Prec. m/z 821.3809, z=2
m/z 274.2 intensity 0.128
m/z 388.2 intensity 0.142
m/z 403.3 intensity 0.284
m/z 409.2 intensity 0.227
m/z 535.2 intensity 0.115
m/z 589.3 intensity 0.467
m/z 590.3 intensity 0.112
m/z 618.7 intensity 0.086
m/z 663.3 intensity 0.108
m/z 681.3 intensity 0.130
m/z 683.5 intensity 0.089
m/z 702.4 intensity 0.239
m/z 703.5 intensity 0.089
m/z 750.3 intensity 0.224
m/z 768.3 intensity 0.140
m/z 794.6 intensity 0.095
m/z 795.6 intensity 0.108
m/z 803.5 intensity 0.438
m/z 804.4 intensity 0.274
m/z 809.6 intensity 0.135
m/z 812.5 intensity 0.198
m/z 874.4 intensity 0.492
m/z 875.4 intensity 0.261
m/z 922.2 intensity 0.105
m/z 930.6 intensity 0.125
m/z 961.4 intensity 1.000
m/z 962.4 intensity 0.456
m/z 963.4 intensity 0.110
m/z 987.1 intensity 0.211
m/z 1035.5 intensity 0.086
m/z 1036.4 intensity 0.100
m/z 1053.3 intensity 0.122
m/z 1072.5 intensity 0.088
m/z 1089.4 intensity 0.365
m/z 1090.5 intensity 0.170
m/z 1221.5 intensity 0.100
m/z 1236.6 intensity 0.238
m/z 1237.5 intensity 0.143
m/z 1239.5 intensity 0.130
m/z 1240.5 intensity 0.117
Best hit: EFEFQSGDLWEVR (99%)
Modifications: none
Calculated monoisotopic mass: 1640.7471 Da
Mass error: +0.1 ppm
Share of listed intensity explained: 78%
Cleavages seen: 10 of 12
Observed mass: 1640.747 Da
Order not fixed by the main ion series: E1-F2, V12-R13
Fragment matches:
| m/z | ion |
|---|---|
| 274.2 | y2 |
| 388.2 | b3-H2O |
| 403.3 | y3 |
| 409.2 | y6++ |
| 535.2 | b4-H2O |
| 589.3 | y4 |
| 590.3 | y4 isotope |
| 663.3 | b5-H2O |
| 681.3 | b5 |
| 683.5 | y11++ |
| 702.4 | y5 |
| 703.5 | y5 isotope |
| 750.3 | b6-H2O |
| 768.3 | b6 |
| 812.5 | precursor-H2O++ |
| 874.4 | y7 |
| 875.4 | y7 isotope |
| 961.4 | y8 |
| 962.4 | y8 isotope |
| 1035.5 | b9-H2O |
| 1036.4 | b9-NH3 |
| 1072.5 | y9-NH3 |
| 1089.4 | y9 |
| 1090.5 | y9 isotope |
| 1221.5 | b10-H2O |
| 1236.6 | y10 |
| 1237.5 | y10 isotope |
| 1239.5 | b10 |
| 1240.5 | b10 isotope |

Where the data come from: The analysed material came from Magallana gigas. Sample conditions: material: gill mitochondria; extract: phosphoprotein-enriched mitochondrial proteins. Proteins were proteolysed with trypsin. Fragmentation method: CID. Fragment masses are of low resolution, good to about 0.5 m/z.